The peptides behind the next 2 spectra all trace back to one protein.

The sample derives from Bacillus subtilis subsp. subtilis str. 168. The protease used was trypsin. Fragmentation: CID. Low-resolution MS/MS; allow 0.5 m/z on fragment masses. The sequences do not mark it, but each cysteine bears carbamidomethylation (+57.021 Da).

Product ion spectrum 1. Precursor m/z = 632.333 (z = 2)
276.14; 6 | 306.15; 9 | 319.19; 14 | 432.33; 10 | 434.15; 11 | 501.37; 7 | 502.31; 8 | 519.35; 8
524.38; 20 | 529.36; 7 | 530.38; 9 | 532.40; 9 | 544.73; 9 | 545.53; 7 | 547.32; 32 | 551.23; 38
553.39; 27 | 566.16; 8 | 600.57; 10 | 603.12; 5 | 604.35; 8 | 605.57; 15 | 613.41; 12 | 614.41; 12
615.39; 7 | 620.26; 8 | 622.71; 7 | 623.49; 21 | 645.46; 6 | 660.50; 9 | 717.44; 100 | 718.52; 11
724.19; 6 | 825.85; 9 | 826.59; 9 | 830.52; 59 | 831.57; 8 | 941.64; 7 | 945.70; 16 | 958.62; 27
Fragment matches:
319.19  y3
432.33  y4
660.50  y6
717.44  y7
830.52  y8
958.62  y9
553.39  y10++
306.15  b3
434.15  b4
547.32  b5
604.35  b6
945.70  b9
941.64  y9-NH3
529.36  b5-H2O
530.38  b5-NH3
519.35  a5
623.49  prec-H2O++
718.52  y7 13C
831.57  y8 13C
Candidates, best first:
1. TGFQLGDLIGDK, probability 99%

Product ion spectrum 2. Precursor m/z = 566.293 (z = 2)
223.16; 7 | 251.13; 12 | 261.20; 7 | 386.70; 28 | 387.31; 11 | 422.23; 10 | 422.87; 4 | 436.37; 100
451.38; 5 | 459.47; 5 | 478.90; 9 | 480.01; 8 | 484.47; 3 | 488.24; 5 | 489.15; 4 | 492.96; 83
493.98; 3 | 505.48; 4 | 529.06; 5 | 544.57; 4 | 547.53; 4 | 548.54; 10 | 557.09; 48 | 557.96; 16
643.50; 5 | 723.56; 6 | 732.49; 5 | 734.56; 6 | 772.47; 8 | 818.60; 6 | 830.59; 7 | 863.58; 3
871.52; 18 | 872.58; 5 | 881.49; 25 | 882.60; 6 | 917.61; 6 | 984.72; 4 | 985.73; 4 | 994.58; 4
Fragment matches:
261.20  y2
723.56  y6
881.49  y8
994.58  y9
251.13  b2
643.50  b6
772.47  b7
386.70  b7++
871.52  b8
436.37  b8++
984.72  b9
492.96  b9++
863.58  y8-H2O
488.24  b5-H2O
223.16  a2
557.09  prec-H2O++
872.58  b8 13C
882.60  y8 13C
Candidates, best first:
1. HIGTPHEVLE, probability 99%

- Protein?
  Small ribosomal subunit protein bS1 homolog (ypfD, P38494).

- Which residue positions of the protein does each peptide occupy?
  HIGTPHEVLE (309-318), TGFQLGDLIGDK (366-377).

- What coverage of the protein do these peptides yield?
  6% of the sequence (22 out of 382 residues).